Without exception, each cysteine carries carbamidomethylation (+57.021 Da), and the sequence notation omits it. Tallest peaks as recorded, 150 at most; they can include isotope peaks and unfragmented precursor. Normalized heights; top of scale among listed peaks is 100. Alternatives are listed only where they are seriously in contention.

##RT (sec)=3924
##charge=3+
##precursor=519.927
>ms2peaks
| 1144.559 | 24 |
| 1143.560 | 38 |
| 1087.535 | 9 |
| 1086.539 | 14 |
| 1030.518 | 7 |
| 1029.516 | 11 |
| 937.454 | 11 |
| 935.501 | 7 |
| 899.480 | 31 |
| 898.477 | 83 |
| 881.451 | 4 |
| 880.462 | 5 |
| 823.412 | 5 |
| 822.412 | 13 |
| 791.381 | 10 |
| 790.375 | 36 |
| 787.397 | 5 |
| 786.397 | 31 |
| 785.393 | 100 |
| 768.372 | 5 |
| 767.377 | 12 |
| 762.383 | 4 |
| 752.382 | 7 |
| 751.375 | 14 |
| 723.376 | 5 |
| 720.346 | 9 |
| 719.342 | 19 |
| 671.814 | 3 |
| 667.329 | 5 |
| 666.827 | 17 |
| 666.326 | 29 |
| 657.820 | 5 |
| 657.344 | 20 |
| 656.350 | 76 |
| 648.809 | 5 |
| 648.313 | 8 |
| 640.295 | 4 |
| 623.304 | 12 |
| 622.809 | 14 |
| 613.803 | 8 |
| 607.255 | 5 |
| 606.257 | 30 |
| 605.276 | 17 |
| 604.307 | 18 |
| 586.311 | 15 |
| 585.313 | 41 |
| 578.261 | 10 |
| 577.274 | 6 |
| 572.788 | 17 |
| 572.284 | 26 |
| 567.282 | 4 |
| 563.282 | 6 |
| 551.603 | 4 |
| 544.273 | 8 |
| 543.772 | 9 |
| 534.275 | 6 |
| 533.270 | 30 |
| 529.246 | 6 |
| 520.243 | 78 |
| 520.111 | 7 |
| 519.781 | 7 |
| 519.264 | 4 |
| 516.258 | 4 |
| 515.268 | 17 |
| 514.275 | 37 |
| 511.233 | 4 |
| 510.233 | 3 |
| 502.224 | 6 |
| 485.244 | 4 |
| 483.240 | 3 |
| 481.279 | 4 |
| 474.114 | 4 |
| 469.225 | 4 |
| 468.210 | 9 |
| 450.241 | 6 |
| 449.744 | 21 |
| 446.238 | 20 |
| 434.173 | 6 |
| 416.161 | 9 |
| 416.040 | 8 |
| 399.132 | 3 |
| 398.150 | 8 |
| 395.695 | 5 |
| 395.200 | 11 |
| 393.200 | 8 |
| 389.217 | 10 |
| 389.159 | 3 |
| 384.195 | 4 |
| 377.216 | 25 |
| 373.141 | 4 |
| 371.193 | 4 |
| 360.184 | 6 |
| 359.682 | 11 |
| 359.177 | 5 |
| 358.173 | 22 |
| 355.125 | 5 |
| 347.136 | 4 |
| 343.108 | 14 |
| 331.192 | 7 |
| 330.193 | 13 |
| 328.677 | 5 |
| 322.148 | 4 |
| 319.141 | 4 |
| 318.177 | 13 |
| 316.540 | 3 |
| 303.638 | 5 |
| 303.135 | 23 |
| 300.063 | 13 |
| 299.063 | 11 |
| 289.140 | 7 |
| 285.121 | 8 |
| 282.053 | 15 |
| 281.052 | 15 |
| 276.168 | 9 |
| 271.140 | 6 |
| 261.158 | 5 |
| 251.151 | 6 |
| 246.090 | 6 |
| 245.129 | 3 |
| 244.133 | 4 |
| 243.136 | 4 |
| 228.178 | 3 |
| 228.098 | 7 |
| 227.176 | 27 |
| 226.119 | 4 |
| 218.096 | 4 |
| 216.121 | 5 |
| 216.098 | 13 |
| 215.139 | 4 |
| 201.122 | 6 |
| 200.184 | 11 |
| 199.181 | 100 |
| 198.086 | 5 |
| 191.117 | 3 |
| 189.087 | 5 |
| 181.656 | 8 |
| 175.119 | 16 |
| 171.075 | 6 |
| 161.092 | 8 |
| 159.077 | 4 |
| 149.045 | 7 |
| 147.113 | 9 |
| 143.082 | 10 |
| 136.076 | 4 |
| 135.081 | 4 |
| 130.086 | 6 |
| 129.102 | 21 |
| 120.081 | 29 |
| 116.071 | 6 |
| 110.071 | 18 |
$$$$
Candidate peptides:
* QEDLHLAFASGAGNK, probability 0.99
Mods: none
Chemical formula: C67H104N20O23
Theoretical neutral mass: 1556.7583 Da
Intensity explained: 24%
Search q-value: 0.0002
Organism: Mycobacterium tuberculosis
Precursor neutral mass: 1556.759 Da
Assignments: 110.07 imm H | 120.08 imm F | 129.10 y1-H2O | 130.09 y1-NH3 | 147.11 y1 | 198.09 int ASG-H2O | 216.10 int ASG | 244.13 y2-NH3 | 261.16 y2 | 303.14 b5-H2O++ | 303.64 b5-H2O++ iso1 | 318.18 y3 | 355.13 b3-H2O | 359.68 b6-H2O++ | 360.18 b6-H2O++ iso1 | 373.14 b3 | 389.22 y4 | 395.20 b7-H2O++ | 395.70 b7-NH3++ | 446.24 y5 | 468.21 b4-H2O | 469.23 b8-NH3++ | 533.27 y6 | 534.28 y6 iso1 | 604.31 y7 | 605.28 b5-H2O | 606.26 b5-NH3 | 607.26 b5-NH3 iso1 | 719.34 b6-NH3 | 720.35 b6-NH3 iso1 | 751.38 y8 | 752.38 y8 iso1 | 790.38 b7-NH3 | 791.38 b7-NH3 iso1 | 822.41 y9 | 823.41 y9 iso1 | 935.50 y10 | 937.45 b8-NH3
Probable co-eluting peptide: ILSTGGMLEAAHTTR, 3+, precursor 519.94. Ions: 175.12 y1 | 227.18 b2 | 276.17 y2 | 377.22 y3 | 514.28 y4 | 585.31 y5 | 656.35 y6 | 785.39 y7 | 898.48 y8 | 1029.52 y9 | 1086.54 y10 | 1143.56 y11

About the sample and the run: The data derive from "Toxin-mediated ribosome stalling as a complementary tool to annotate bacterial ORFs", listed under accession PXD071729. The sample under study is from Mycobacterium tuberculosis H37Rv. The protease used was trypsin. Tandem mass spectra were obtained on Orbitrap Eclipse.